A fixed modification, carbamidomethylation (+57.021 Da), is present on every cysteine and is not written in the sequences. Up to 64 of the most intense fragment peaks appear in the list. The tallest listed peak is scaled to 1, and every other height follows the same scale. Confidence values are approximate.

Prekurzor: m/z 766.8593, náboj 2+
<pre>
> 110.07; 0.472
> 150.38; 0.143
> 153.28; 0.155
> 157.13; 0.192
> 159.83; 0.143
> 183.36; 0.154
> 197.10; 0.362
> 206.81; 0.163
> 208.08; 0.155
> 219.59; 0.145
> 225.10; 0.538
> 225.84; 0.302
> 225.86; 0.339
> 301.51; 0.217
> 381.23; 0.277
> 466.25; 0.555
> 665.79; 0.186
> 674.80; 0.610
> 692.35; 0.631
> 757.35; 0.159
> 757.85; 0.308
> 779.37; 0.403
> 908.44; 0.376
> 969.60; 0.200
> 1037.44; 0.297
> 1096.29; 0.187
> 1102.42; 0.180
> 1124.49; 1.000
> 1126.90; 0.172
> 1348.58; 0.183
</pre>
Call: AISHSEESPEPHGR (99%)
Molecular formula: C63H97N21O24; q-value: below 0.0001; Order taken from the database: A1-I2, S3-H4, P9-E10, P11-R14
Annotated peaks: 110.07 (immonium H) | 157.13 (a2) | 197.10 (SH-CO internal) | 225.10 (SH internal) | 466.25 (y4) | 665.79 (y12-H2O++) | 674.80 (y12++) | 692.35 (y6) | 757.85 (p-H2O++) | 779.37 (y7) | 908.44 (y8) | 1037.44 (y9) | 1124.49 (y10) | 1348.58 (y12)

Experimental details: This sample is of Streptomyces peucetius subsp. caesius origin. The protease used was trypsin. Acquired on Q Exactive HF with HCD.